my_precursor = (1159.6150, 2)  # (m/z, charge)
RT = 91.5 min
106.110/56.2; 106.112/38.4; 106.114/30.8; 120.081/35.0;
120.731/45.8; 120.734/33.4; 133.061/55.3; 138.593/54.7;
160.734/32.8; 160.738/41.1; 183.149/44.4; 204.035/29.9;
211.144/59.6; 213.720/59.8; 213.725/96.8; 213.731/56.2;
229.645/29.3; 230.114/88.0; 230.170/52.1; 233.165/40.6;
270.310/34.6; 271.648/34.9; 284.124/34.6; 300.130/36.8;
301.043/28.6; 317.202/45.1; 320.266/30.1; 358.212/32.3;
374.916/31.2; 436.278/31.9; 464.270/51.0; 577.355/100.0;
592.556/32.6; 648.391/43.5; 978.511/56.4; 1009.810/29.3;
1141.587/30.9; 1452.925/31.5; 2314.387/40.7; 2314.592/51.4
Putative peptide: (+229.16)-SFLANESIVNNAPIFIEPN, 0.70; none of these, 0.30
Labelled peaks: 133.061 y(1), 230.114 y(2), 317.202 b(1), 464.270 b(2), 577.355 b(3), 648.391 b(4), 978.511 b(7), 436.278 a(2), 300.130 int. NNA, 358.212 int. PIF, 120.081 immonium F, 230.170 tag ion

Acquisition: Sample species: Drosophila melanogaster. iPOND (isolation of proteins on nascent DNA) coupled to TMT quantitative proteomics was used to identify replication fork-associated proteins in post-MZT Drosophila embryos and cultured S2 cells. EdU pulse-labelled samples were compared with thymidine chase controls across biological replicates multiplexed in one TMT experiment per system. Conditions of this sample: material: whole embryos; time: 3-5 h after egg laying (post-MZT); extract: iPOND streptavidin pull-down of EdU-labelled nascent chromatin; multiplexed conditions: EdU pulse and thymidine chase replicates. Proteins were proteolysed with trypsin. Fragmentation | HCD.